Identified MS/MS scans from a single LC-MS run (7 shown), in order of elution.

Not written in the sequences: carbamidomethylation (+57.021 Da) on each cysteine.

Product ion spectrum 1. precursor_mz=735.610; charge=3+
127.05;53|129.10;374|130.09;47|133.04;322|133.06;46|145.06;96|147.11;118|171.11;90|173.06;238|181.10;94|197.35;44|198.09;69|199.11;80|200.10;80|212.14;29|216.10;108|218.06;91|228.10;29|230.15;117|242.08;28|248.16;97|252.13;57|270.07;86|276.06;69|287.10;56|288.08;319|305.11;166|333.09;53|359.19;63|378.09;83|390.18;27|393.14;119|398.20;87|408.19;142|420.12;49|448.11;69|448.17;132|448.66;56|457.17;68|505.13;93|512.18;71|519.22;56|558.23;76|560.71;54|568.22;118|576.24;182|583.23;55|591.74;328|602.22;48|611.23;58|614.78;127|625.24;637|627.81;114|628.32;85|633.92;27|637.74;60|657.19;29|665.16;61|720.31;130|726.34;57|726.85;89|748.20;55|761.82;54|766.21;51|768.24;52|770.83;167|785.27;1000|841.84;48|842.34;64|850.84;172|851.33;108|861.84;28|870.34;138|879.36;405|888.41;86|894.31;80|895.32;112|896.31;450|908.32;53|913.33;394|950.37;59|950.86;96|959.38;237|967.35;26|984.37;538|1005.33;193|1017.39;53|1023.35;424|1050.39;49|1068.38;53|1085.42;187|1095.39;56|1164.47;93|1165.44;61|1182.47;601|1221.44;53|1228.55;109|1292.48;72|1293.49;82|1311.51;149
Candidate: DGDCGCTKEPTAQCGCCTK
Assignment confidence: very high
Elemental formula: C81H133N27O35S5
Bond coverage: 17 of 18
Order not shown by the fragments: D1-G2
Peak assignments:
y1-H2O 129.10
y1-NH3 130.09
imm C(cam) 133.04
a2 145.06
y1 147.11
internal-PT-CO 171.11
b2 173.06
internal-PT-H2O 181.10
internal-PT 199.11
internal-AQ 200.10
internal-CG 218.06
y2-H2O 230.15
y2 248.16
b3-H2O 270.07
internal-DC 276.06
b3 288.08
internal-GDC 333.09
internal-TKE 359.19
internal-CGC 378.09
y3-H2O 390.18
y6^2 393.14
internal-PTAQ 398.20
y3 408.19
a4 420.12
b4 448.11
y7^2 457.17
b5 505.13
b9^2 512.18
internal-CTKE 519.22
internal-PTAQC 558.23
b10^2 560.71
y4 568.22
y10-NH3^2 583.23
y10^2 591.74
b11-H2O^2 602.22
b11^2 611.23
y5 625.24
b12-H2O^2 637.74
b6 665.16
y12^2 720.31
b7-H2O 748.20
y13-H2O^2 761.82
b7 766.21
y13^2 770.83
y6 785.27
y14-H2O^2 841.84
y14-H2O^2 iso1 842.34
y14^2 850.84
y15-H2O^2 870.34
y15^2 879.36
b8 894.31
y7-H2O 895.32
y7-NH3 896.31
y7 913.33
y16-H2O^2 950.37
y16-NH3^2 950.86
y16^2 959.38
y8-NH3 967.35
y8 984.37
b9-H2O 1005.33
b9 1023.35
y9-NH3 1068.38
y9 1085.42
y10-H2O 1164.47
y10-NH3 1165.44
y10 1182.47
b11 1221.44
b12 1292.48
y11-H2O 1293.49
y11 1311.51

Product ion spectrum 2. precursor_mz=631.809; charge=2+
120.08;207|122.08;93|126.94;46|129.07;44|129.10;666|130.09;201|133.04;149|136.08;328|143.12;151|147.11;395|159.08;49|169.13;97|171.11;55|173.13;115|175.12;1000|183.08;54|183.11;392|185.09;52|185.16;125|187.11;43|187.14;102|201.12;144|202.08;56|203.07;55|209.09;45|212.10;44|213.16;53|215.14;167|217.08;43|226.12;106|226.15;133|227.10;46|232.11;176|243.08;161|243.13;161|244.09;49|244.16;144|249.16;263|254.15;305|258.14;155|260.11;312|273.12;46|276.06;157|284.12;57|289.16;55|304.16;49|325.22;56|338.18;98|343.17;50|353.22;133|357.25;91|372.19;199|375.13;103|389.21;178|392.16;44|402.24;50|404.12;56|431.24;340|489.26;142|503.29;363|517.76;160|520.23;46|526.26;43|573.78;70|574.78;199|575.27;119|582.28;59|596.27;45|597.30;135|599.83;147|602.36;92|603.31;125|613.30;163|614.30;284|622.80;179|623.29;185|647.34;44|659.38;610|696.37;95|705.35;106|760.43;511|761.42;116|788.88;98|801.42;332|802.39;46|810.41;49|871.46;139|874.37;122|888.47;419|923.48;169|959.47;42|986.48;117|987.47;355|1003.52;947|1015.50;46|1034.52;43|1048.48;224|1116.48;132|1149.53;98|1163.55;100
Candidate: VCDQTGVTLNR
Assignment confidence: very high
Elemental formula: C50H87N17O19S
Bond coverage: 10 of 10
Order not shown by the fragments: none
Peak assignments:
imm C(cam) 133.04
y1 175.12
a2 232.11
internal-TGV 258.14
b2 260.11
y2 289.16
b3 375.13
y3 402.24
internal-CDQ 404.12
y4 503.29
y10^2 582.28
y5 602.36
prec-H2O^2 622.80
prec-NH3^2 623.29
y6 659.38
y7 760.43
y8-NH3 871.46
y8 888.47
y9-NH3 986.48
y9 1003.52
y10 1163.55

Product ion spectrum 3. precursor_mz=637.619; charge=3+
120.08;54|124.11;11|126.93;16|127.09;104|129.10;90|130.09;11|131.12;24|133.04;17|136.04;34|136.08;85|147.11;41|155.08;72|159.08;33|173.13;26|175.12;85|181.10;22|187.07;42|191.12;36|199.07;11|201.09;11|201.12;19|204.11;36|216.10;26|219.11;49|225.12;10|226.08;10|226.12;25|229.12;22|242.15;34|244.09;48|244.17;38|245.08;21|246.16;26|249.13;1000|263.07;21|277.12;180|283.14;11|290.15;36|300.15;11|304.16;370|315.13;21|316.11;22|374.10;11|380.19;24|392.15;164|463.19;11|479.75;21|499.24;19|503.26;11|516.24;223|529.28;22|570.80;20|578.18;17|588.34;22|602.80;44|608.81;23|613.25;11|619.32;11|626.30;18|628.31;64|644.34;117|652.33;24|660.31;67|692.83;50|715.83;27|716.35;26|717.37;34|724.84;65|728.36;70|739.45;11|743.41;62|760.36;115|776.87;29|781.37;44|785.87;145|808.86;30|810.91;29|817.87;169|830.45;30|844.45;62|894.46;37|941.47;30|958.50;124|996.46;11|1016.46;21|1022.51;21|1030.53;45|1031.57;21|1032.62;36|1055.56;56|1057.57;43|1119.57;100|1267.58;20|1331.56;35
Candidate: M(+31.99)LDAEDM(+15.99)VNTVKPDER
Assignment confidence: high
Elemental formula: C76H127N21O32S2
Bond coverage: 13 of 15
Order not shown by the fragments: M1-L2, P13-D14
Peak assignments:
a1 136.04
internal-DA-CO 159.08
internal-TV-CO 173.13
y1 175.12
internal-DA 187.07
internal-AE 201.09
internal-TV 201.12
internal-NT 216.10
internal-LD 229.12
internal-ED 245.08
a2 249.13
internal-DM(+15.99) 263.07
b2 277.12
internal-LDA 300.15
y2 304.16
internal-DAE 316.11
b3 392.15
b4 463.19
y8^2 479.75
y4 516.24
y9^2 529.28
y10-CH4SO^2 570.80
y10^2 602.80
y11-CH4SO^2 628.31
y5 644.34
y11^2 660.31
y12-CH4SO^2 692.83
y12-H2O^2 715.83
y12^2 724.84
y13-CH4SO^2 728.36
y6 743.41
y13^2 760.36
y14-CH4SO^2 785.87
y14-H2O^2 808.86
y14^2 817.87
y7 844.45
y8-NH3 941.47
y8 958.50
y9 1057.57

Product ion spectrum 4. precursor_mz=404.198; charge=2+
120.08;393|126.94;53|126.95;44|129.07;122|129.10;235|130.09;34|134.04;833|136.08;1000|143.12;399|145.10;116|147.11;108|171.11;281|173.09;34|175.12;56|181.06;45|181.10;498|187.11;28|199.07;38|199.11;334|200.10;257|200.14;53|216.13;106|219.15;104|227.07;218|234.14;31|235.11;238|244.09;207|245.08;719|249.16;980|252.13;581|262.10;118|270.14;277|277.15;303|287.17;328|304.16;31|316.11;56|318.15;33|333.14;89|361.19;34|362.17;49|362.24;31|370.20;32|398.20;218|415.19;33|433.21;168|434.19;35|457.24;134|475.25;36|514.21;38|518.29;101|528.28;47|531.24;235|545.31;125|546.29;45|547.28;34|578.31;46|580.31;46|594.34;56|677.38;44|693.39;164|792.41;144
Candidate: YLPTAQD
Assignment confidence: very high
Elemental formula: C36H54N8O13
Bond coverage: 4 of 6
Order not shown by the fragments: Y1-L2, P3-T4
Peak assignments:
y1 134.04
imm Y 136.08
internal-TA-CO 145.10
internal-PT-CO 171.11
internal-TA 173.09
internal-PT-H2O 181.10
internal-PT 199.11
internal-AQ 200.10
y2-H2O 244.09
y2-NH3 245.08
a2 249.16
internal-PTA-H2O 252.13
y2 262.10
internal-PTA 270.14
b2 277.15
y3-NH3 316.11
y3 333.14
internal-PTAQ 398.20
b4-H2O 457.24
b4 475.25
y5-NH3 514.21
a5 518.29
b5-H2O 528.28
y5 531.24
b5 546.29

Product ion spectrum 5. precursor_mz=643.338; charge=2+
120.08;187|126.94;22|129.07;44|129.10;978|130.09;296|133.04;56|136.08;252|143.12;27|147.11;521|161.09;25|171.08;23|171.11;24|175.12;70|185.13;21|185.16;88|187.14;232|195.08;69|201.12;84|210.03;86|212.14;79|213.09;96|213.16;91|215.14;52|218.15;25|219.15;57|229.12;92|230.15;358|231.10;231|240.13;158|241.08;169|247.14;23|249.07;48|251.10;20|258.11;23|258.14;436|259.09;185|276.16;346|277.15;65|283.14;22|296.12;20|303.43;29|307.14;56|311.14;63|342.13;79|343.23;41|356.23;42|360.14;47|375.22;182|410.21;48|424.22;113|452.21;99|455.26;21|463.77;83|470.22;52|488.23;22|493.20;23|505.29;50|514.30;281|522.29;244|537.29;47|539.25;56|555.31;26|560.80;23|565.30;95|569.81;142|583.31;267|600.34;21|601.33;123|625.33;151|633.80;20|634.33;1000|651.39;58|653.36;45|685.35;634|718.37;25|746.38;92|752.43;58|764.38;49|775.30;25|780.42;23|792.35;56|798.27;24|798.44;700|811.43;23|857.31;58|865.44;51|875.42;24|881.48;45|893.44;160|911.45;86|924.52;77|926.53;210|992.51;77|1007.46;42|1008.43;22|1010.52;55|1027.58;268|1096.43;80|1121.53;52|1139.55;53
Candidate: EETKIYFVEK
Assignment confidence: very high
Elemental formula: C60H92N12O19
Bond coverage: 8 of 9
Order not shown by the fragments: none
Peak assignments:
imm F 120.08
y1-H2O 129.10
y1-NH3 130.09
imm Y 136.08
y1 147.11
internal-VE-CO 201.12
internal-TK-H2O 212.14
internal-FV-CO 219.15
internal-VE 229.12
internal-TK 230.15
a2 231.10
b2-H2O 241.08
internal-FV 247.14
y2-H2O 258.14
b2 259.09
y2 276.16
internal-IY 277.15
internal-YF-CO 283.14
internal-YF 311.14
b3-H2O 342.13
internal-TKI 343.23
b3 360.14
y3 375.22
internal-YFV 410.21
internal-IYF 424.22
y7-NH3^2 455.26
y7^2 463.77
b4-H2O 470.22
b4 488.23
y8-H2O^2 505.29
y8^2 514.30
y4 522.29
internal-YFVE 539.25
y9-H2O^2 569.81
b5-H2O 583.31
b5 601.33
prec-H2O^2 634.33
y5 685.35
b6-H2O 746.38
b6 764.38
y6 798.44
b7-H2O 893.44
b7 911.45
y7 926.53
b8-H2O 992.51
b8 1010.52
y8 1027.58

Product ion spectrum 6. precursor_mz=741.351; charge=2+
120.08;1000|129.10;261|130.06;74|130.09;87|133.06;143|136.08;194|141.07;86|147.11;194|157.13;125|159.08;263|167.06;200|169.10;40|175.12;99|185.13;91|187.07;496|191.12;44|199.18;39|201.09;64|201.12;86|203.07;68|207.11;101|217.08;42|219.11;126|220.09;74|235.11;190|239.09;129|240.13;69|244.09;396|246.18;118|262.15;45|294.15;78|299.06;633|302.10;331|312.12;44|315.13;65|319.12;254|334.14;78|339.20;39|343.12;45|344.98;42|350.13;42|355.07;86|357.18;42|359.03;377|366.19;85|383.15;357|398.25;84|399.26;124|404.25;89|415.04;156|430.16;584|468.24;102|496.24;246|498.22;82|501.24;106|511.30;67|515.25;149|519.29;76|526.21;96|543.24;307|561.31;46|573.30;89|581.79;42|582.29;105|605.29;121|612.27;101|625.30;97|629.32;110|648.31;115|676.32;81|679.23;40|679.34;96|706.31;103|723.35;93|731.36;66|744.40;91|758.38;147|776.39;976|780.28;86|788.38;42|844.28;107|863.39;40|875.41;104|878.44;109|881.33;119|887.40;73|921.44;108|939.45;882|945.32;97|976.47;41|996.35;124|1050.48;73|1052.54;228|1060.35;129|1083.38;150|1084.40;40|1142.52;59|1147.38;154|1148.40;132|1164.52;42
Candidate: DADQIYPGW(+31.99)KEK
Assignment confidence: high
Elemental formula: C66H96N16O23
Bond coverage: 8 of 11
Order not shown by the fragments: D1-A2, G8-W9, K10-E11
Peak assignments:
y1-H2O 129.10
y1-NH3 130.09
imm Y 136.08
y1 147.11
a2 159.08
b2 187.07
b3 302.10
internal-ADQ 315.13
internal-DQI 357.18
y3 404.25
b4 430.16
internal-PGW(+31.99)K 501.24
a5 515.25
b5-NH3 526.21
b5 543.24
y9-NH3^2 582.29
y4-NH3 605.29
y10^2 648.31
y5 679.34
b6 706.31
y6-H2O 758.38
y6 776.39
y7-H2O 921.44
y7 939.45
y8 1052.54

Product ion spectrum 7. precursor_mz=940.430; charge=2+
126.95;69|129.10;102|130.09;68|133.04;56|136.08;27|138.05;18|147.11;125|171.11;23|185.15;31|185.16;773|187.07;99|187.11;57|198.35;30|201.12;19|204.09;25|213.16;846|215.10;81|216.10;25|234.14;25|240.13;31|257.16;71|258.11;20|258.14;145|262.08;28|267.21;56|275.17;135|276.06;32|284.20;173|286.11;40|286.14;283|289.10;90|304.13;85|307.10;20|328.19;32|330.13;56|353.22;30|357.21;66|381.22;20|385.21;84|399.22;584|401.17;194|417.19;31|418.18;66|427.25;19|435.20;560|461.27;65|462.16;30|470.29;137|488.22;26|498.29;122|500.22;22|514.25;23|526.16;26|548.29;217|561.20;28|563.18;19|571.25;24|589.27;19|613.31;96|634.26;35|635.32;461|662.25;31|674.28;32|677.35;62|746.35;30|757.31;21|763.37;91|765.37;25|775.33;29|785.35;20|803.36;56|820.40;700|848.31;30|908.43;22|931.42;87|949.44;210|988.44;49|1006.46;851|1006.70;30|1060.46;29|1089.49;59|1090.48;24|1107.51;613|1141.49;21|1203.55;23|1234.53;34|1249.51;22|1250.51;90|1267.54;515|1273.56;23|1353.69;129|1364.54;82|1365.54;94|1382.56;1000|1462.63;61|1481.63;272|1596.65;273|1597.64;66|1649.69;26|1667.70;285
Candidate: LVADVDCTGEGQSLCQK
Assignment confidence: very high
Elemental formula: C75H126N22O30S2
Bond coverage: 15 of 16
Order not shown by the fragments: L1-V2
Peak assignments:
y1-H2O 129.10
y1-NH3 130.09
imm C(cam) 133.04
y1 147.11
internal-VA 171.11
a2 185.16
internal-AD 187.07
internal-DV-CO 187.11
internal-SL 201.12
b2 213.16
internal-DV 215.10
internal-QS 216.10
y2-H2O 257.16
y2-NH3 258.14
internal-CT 262.08
y2 275.17
internal-DC 276.06
b3 284.20
internal-VAD 286.14
internal-CQ 289.10
internal-DVD 330.13
b4-H2O 381.22
internal-VADV 385.21
b4 399.22
internal-ADVD 401.17
y3-H2O 417.19
y3-NH3 418.18
y3 435.20
a5 470.29
b5 498.29
y4 548.29
b6 613.31
y5 635.32
y6-NH3 746.35
y6 763.37
y7-NH3 803.36
y7 820.40
b9 931.42
y8 949.44
y9-H2O 988.44
y9 1006.46
b10 1060.46
y10-H2O 1089.49
y10-NH3 1090.48
y10 1107.51
y11-NH3 1250.51
y11 1267.54
y12-NH3 1365.54
y12 1382.56
y13 1481.63
y14 1596.65
y15-H2O 1649.69
y15 1667.70

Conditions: The proteins had been digested by trypsin. Ion dissociation was performed by HCD.